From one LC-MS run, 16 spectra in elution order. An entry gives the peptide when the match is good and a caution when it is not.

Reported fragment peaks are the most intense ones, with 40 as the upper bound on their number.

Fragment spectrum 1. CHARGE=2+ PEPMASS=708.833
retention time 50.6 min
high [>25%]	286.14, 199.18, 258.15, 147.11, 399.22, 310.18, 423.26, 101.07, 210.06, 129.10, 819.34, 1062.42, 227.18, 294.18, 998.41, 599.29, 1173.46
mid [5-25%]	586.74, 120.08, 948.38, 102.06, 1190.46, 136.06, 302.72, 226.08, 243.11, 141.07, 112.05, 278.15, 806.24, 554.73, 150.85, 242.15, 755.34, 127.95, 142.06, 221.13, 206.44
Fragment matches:
ion	m/z
immonium Q	101.07
immonium E	102.06
immonium F	120.08
y1-H2O	129.10
y1	147.11
a2	199.18
b2	227.18
y2	294.18
y10-H2O 2+	586.74
y5	599.29
y7-CH4SO	755.34
y7	819.34
y8	948.38
y9	1062.42
y10-NH3	1173.46
Putative peptide: IIQNEGM[+31.9898]SAM[+15.9949]FK
How sure: 90%
Calculated mass: 1415.6425 Da | Matched intensity: 45% | Cleavages seen: 7 of 11 | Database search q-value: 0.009 | Protein's organism: Caenorhabditis elegans | Stretches of unproven order: G6-M7, S8-M10

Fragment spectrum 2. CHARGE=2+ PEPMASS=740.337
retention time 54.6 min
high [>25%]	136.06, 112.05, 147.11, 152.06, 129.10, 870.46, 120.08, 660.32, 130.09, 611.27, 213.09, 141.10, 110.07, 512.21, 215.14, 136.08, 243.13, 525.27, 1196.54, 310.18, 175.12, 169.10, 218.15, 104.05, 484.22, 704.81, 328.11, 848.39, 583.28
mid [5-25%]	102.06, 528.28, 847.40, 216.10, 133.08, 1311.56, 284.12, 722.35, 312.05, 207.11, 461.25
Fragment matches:
ion	m/z
immonium E	102.06
y1-H2O	129.10
y1-NH3	130.09
immonium Y	136.08
a2	141.10
y1	147.11
b2	169.10
b3	284.12
y2	310.18
internal PDN[+0.9840]	328.11
y4	525.27
y13 2+	704.81
y11	1196.54
y12	1311.56
Putative peptide: APDN[+0.9840]GGDVEVTNYK
How sure: 80%

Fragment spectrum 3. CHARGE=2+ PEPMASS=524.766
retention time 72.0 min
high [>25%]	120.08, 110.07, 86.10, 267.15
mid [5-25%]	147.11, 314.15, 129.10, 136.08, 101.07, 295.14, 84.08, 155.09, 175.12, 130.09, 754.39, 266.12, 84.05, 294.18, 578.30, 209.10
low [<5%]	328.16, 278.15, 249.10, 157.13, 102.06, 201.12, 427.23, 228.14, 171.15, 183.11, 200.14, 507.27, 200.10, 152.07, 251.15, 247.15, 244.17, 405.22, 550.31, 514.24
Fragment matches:
ion	m/z
immonium Q-NH3	84.05
immonium L/I	86.10
immonium Q	101.07
immonium H	110.07
immonium F	120.08
internal AQ	200.10
internal HA	209.10
internal LH	251.15
a2	267.15
y5 2+	278.15
b2	295.14
y3	314.15
internal AQQ	328.16
y4	427.23
internal QQLH	507.27
y7	754.39
Putative peptide: FFAQQLHAS
How sure: 40%

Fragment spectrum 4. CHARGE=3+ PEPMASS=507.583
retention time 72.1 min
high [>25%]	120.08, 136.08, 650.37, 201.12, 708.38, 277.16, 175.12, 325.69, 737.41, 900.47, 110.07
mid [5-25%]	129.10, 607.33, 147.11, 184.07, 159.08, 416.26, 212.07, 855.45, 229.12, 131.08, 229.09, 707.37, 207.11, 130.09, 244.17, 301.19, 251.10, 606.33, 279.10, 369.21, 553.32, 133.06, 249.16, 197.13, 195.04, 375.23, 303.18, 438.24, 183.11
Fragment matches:
ion	m/z
immonium H	110.07
immonium Y	136.08
y1	175.12
internal DI-CO	201.12
b2-NH3	212.07
b2	229.09
internal DI	229.12
internal YS	251.10
y4 2+	277.16
internal YD	279.10
y2	303.18
y5 2+	325.69
y6 2+	369.21
y3	416.26
y4	553.32
y5	650.37
y6	737.41
y7	900.47
Putative peptide: NNYDIYSPHLQR via the M+1 peak
How sure: 99%
Calculated mass: 1518.7215 Da | Matched intensity: 52% | Cleavages seen: 8 of 11 | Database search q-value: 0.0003 | Protein's organism: Caenorhabditis elegans | Stretches of unproven order: Y3-I5

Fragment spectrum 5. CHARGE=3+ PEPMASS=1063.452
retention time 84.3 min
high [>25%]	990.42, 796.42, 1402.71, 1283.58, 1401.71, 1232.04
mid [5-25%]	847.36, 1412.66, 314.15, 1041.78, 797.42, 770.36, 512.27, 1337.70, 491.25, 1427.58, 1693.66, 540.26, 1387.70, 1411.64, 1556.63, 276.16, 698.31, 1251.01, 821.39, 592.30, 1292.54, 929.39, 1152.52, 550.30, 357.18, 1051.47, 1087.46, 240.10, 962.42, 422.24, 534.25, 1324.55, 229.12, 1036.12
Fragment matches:
ion	m/z
y2	276.16
b3-H2O	314.15
y4	491.25
a5	512.27
b5	540.26
y5	592.30
y7	821.39
y14 2+	847.36
parent-CH4SO 3+	1041.78
y10	1152.52
y20 2+	1251.01
y21-CH4SO 2+	1292.54
y21 2+	1324.55
y12	1427.58
y13	1556.63
Putative peptide: MTVAHM[+15.9949]WYDETIHEC[+57.0215]DTTETQTSQEK via the M+1 peak
How sure: 75%
Competing matches: MTVAHMW[+15.9949]YDETIHEC[+57.0215]DTTETQTSQEK via the M+1 peak (prob. 15%)
Positional isomers that this scan does not fully resolve.
Protein's organism: Caenorhabditis elegans

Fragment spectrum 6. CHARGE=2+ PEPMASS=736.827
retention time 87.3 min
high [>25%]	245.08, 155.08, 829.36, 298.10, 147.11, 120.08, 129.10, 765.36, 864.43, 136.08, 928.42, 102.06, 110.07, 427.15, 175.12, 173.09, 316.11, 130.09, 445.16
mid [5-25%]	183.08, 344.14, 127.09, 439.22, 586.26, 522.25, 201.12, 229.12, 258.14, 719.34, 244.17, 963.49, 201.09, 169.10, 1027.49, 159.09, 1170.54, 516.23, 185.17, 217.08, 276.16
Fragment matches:
ion	m/z
a1	102.06
y1-H2O	129.10
y1-NH3	130.09
immonium Y	136.08
y1	147.11
immonium W	159.09
a2	173.09
b2-H2O	183.08
b2	201.09
internal EV-CO	201.12
internal DE-CO	217.08
internal EV	229.12
internal DE	245.08
y2-H2O	258.14
y2	276.16
b3-H2O	298.10
b3	316.11
internal DEV	344.14
b4-H2O	427.15
y3	439.22
b4	445.16
y4-CH4SO	522.25
y4	586.26
y6-CH4SO	765.36
y6	829.36
y7-CH4SO	864.43
y7	928.42
y8-CH4SO	963.49
y8	1027.49
Putative peptide: EADEVVGWM[+15.9949]YEK via the M+1 peak
How sure: 95%
Calculated mass: 1470.6337 Da | Matched intensity: 76% | Cleavages seen: 9 of 11 | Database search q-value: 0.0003 | Protein's organism: Caenorhabditis elegans | Stretches of unproven order: E1-A2, G7-W8

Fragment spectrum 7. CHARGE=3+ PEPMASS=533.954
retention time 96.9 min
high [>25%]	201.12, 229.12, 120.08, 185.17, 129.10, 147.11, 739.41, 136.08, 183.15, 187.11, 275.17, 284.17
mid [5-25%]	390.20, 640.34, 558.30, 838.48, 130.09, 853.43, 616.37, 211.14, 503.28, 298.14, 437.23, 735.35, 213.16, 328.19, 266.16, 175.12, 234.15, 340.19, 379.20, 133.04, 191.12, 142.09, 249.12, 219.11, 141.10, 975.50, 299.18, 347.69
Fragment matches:
ion	m/z
y1-H2O	129.10
y1-NH3	130.09
y1	147.11
a2	201.12
b2	229.12
y3	390.20
y4	503.28
b6	739.41
y8	975.50
Putative peptide: DLIPK[+58.0055]NATWIQDK
How sure: 70%

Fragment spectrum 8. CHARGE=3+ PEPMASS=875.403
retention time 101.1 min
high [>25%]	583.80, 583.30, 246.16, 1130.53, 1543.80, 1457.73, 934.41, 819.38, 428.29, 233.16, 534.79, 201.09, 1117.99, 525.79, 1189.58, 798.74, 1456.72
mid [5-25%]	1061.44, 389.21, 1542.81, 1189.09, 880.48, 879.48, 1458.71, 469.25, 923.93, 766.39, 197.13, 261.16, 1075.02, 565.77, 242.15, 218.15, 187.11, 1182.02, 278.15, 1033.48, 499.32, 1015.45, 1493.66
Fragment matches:
ion	m/z
a2	233.16
b2	261.16
b3	389.21
y10 2+	565.77
y7	819.38
y16 2+	923.93
y8	934.41
y9-H2O	1015.45
y9	1033.48
y18 2+	1061.44
y19 2+	1117.99
y10	1130.53
y20 2+	1182.02
b12	1493.66
Putative peptide: FLQLC[+57.0215]DSREDQTPVDGENVNMR via the M+1 peak
How sure: 90%
Calculated mass: 2622.1802 Da | Matched intensity: 30% | Cleavages seen: 8 of 21 | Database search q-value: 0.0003 | Protein's organism: Caenorhabditis elegans | Stretches of unproven order: F1-L2, C5-D6, S7-T12, G16-R22

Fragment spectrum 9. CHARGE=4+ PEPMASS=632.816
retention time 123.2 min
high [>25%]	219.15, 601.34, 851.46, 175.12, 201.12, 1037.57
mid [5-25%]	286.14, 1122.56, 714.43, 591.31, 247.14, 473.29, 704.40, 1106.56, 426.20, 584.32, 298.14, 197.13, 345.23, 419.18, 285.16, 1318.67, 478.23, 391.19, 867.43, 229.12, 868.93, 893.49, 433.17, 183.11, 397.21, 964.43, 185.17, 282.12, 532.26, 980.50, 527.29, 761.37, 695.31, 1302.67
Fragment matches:
ion	m/z
y1	175.12
a2	219.15
b2	247.14
internal HSG	282.12
internal DGL	286.14
y3	345.23
internal HSGH	419.18
internal DGLM[+15.9949]	433.17
y4	473.29
y5-NH3	584.32
y5	601.34
y6	714.43
y20 3+	761.37
y15 2+	868.93
y9	1106.56
y11	1318.67
Putative peptide: FVDGLM[+15.9949]IHSGHP[+15.9949]VNDYIQQAVR
How sure: 25%

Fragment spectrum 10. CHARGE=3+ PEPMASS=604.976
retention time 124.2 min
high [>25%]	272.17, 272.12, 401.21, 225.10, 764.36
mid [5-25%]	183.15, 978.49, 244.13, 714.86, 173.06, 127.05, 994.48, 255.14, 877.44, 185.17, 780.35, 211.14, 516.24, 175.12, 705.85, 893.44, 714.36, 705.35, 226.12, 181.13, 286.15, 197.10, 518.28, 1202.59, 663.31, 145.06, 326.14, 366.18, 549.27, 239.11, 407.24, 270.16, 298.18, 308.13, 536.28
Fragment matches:
ion	m/z
a2	145.06
b2	173.06
y1	175.12
internal SH-CO	197.10
internal SH	225.10
internal HT	239.11
a3	244.13
y2-NH3	255.14
b3	272.12
y2	272.17
internal SHT-H2O	308.13
internal SHT	326.14
y3	401.21
y4	516.24
y9-H2O 2+	549.27
y5	663.31
y12-H2O 2+	705.85
y12 2+	714.86
y6	764.36
y7	877.44
y8	978.49
y10	1202.59
Putative peptide: GDVLP[+15.9949]LSHTITFDEPR
How sure: 70%
Competing matches: GDVLPLSH[+15.9949]TITFDEPR (prob. 5%)
Positional isomers that this scan does not fully resolve.

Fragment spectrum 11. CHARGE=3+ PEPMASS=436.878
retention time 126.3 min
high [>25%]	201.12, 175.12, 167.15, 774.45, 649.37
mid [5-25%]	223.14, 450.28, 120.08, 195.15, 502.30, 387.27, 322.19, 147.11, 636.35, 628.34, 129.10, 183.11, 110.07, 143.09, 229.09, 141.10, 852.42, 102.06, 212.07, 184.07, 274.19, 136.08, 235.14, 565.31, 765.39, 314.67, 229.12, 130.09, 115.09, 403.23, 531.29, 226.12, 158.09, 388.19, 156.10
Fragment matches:
ion	m/z
immonium E	102.06
immonium F	120.08
y1-H2O	129.10
y1-NH3	130.09
y1	147.11
a2	201.12
b2	229.12
y3	450.28
y4	565.31
y5	636.35
y6	765.39
y7	852.42
Putative peptide: DLNNSEADFRK
How sure: 99%
Calculated mass: 1307.6106 Da | Matched intensity: 37% | Cleavages seen: 7 of 10 | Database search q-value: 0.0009 | Protein's organism: Caenorhabditis elegans | Stretches of unproven order: D1-L2, F9-R10

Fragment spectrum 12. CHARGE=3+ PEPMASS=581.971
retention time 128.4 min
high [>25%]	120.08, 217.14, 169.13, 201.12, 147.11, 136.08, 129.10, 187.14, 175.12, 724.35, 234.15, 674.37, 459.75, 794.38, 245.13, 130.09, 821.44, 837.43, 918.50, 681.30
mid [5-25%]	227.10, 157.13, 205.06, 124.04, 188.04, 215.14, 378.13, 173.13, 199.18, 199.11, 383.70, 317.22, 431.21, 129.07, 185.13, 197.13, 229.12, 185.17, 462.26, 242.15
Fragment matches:
ion	m/z
immonium F	120.08
y1-H2O	129.10
y1-NH3	130.09
y1	147.11
y2	234.15
internal FDD	378.13
y4	462.26
b6	681.30
y6	724.35
b7	794.38
y7	837.43
Putative peptide: DNGK[+58.0055]HALIIFDDLSK
How sure: 70%

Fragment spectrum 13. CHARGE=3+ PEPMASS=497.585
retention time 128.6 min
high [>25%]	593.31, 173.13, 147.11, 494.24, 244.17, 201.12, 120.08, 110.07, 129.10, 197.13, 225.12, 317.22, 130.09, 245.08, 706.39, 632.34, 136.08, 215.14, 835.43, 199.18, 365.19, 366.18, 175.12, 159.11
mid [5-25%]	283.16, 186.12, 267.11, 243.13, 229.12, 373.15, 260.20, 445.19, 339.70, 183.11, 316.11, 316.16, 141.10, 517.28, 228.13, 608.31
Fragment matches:
ion	m/z
y1-H2O	129.10
y1-NH3	130.09
y1	147.11
y3 2+	159.11
a2	173.13
b2-H2O	183.11
b2	201.12
y2	260.20
y3	317.22
internal PW[+31.9898]G	373.15
internal SLDE	445.19
y4-H2O	517.28
y5	632.34
Putative peptide: ISLDEATEPW[+31.9898]GIK
How sure: 40%

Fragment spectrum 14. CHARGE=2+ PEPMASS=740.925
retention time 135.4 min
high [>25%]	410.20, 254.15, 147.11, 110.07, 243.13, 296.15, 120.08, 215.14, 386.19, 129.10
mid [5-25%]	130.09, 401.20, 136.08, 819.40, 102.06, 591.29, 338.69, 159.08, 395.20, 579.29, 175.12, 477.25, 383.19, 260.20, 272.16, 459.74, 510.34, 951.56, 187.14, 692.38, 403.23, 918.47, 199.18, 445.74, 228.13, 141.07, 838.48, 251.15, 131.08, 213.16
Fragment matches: none
Putative peptide: no confident match

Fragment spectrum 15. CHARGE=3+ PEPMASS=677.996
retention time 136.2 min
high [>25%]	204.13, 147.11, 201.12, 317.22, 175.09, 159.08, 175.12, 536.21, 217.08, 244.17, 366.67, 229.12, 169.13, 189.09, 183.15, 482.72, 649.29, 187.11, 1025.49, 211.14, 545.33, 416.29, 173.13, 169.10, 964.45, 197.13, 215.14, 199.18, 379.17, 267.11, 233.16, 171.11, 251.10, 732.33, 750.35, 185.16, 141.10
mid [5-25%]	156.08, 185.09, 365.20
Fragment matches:
ion	m/z
y1	147.11
b2	159.08
y2-NH3	187.11
y2	204.13
y3	317.22
y6-H2O 2+	365.20
y4	416.29
internal PDGHE	536.21
y5	545.33
internal PDGHEL	649.29
y8	1025.49
Putative peptide: SAPDGHELTVDYW[+15.9949]EVIGK
How sure: 35%

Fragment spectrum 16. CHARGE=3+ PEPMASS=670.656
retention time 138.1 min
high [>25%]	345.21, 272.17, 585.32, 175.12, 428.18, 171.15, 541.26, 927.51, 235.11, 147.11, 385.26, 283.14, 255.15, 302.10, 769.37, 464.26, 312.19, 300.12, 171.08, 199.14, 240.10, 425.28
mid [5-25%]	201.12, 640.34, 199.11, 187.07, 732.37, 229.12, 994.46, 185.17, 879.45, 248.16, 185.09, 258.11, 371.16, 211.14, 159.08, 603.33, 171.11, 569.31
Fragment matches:
ion	m/z
a2	171.15
y1	175.12
b2	199.14
y2-NH3	255.15
y2	272.17
y3	385.26
y4-H2O	585.32
y4	603.33
y5	732.37
y6	879.45
y7	994.46
Putative peptide: VVEQGTSSEVDFEW[+31.9898]IPR
How sure: 90%
Calculated mass: 2008.9378 Da | Matched intensity: 34% | Cleavages seen: 8 of 16 | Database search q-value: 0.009 | Protein's organism: Caenorhabditis elegans | Stretches of unproven order: E3-V10

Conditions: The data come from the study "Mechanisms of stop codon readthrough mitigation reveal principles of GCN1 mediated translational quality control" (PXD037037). Species listed for the study: Caenorhabditis elegans and Homo sapiens. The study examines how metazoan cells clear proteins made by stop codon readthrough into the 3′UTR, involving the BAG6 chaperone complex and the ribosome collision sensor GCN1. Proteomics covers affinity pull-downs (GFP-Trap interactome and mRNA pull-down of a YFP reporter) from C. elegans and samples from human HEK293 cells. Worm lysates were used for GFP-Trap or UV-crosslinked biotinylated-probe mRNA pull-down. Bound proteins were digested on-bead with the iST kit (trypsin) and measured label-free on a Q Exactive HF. For digestion, trypsin was used. Mass spectrometer Q Exactive HF, fragmentation HCD.